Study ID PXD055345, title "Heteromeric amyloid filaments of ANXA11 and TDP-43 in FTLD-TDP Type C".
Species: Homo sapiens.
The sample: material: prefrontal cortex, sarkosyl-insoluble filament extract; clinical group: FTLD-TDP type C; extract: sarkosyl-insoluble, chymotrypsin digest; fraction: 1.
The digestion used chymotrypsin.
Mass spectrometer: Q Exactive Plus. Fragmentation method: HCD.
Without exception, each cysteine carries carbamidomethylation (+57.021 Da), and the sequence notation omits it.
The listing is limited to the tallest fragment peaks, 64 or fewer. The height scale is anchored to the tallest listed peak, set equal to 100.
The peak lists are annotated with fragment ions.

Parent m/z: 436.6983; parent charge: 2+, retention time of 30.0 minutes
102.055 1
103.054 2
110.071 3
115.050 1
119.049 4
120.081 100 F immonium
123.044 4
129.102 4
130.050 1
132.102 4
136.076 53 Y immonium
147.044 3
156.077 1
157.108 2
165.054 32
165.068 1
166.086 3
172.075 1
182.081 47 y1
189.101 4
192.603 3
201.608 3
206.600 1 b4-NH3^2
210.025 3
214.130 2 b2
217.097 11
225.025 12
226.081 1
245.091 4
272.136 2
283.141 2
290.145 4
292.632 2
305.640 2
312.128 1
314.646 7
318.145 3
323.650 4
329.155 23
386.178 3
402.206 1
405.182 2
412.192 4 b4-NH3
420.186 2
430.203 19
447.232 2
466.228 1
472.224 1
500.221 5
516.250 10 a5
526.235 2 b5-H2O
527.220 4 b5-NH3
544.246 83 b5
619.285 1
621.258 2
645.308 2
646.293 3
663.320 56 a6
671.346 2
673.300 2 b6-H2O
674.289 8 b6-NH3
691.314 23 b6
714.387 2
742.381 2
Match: RGSQDFY [toss-up, 40%] or RGDTNFY [long shot, 15%]
Measured neutral mass: 871.382 Da